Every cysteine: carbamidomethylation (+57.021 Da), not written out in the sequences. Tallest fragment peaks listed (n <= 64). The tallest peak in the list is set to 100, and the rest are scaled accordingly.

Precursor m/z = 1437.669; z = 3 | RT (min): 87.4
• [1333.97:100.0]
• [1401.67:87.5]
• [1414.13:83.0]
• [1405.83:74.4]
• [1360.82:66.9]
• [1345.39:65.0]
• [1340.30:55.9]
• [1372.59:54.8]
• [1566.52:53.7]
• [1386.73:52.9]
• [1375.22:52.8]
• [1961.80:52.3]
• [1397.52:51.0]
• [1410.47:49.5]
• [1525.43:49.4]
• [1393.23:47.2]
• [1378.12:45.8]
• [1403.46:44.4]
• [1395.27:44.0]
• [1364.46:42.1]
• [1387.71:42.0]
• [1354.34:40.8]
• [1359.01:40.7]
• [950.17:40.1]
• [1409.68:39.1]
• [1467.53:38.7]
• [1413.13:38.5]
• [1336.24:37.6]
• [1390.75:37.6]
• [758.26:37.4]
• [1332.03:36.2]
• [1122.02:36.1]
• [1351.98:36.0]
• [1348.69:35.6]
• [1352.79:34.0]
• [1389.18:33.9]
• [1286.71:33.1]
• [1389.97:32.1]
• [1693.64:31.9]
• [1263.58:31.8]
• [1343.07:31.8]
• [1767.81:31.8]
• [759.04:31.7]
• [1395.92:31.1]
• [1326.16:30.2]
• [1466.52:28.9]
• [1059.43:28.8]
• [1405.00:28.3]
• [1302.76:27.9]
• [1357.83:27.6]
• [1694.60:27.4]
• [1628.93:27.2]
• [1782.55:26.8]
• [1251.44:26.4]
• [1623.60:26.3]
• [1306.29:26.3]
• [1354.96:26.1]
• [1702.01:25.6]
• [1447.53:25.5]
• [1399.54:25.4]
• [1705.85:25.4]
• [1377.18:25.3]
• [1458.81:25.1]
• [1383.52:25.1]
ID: EMQENDASM[Oxidation]QNVVFDYLHATAFQGTPLAQAVEGPSENVR as its M+1 isotope
ID confidence: 30%
Competing matches: something unlisted, probability 70%
Peaks accounted for:
• [1333.97:100.0] [?]
• [1401.67:87.5] [?]
• [1414.13:83.0] [?]
• [1405.83:74.4] [?]
• [1360.82:66.9] [?]
• [1345.39:65.0] [?]
• [1340.30:55.9] [?]
• [1372.59:54.8] [b24(2+)]
• [1566.52:53.7] [?]
• [1386.73:52.9] [?]
• [1375.22:52.8] [?]
• [1961.80:52.3] [b36(2+) or y36(2+)]
• [1397.52:51.0] [?]
• [1410.47:49.5] [?]
• [1525.43:49.4] [?]
• [1393.23:47.2] [?]
• [1378.12:45.8] [?]
• [1403.46:44.4] [?]
• [1395.27:44.0] [?]
• [1364.46:42.1] [?]
• [1387.71:42.0] [?]
• [1354.34:40.8] [?]
• [1359.01:40.7] [?]
• [950.17:40.1] [?]
• [1409.68:39.1] [y26(2+)]
• [1467.53:38.7] [?]
• [1413.13:38.5] [?]
• [1336.24:37.6] [y25(2+)]
• [1390.75:37.6] [?]
• [758.26:37.4] [y7]
• [1332.03:36.2] [?]
• [1122.02:36.1] [?]
• [1351.98:36.0] [?]
• [1348.69:35.6] [?]
• [1352.79:34.0] [?]
• [1389.18:33.9] [?]
• [1286.71:33.1] [?]
• [1389.97:32.1] [?]
• [1693.64:31.9] [?]
• [1263.58:31.8] [?]
• [1343.07:31.8] [?]
• [1767.81:31.8] [?]
• [759.04:31.7] [?]
• [1395.92:31.1] [?]
• [1326.16:30.2] [?]
• [1466.52:28.9] [y14]
• [1059.43:28.8] [?]
• [1405.00:28.3] [?]
• [1302.76:27.9] [?]
• [1357.83:27.6] [?]
• [1694.60:27.4] [?]
• [1628.93:27.2] [?]
• [1782.55:26.8] [y33(2+)]
• [1251.44:26.4] [?]
• [1623.60:26.3] [?]
• [1306.29:26.3] [?]
• [1354.96:26.1] [?]
• [1702.01:25.6] [?]
• [1447.53:25.5] [?]
• [1399.54:25.4] [?]
• [1705.85:25.4] [?]
• [1377.18:25.3] [?]
• [1458.81:25.1] [?]
• [1383.52:25.1] [?]

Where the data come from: Proteins were cut into peptides with trypsin. The peptide ions were fragmented by CID. Expect fragment mass errors of up to 0.5 m/z.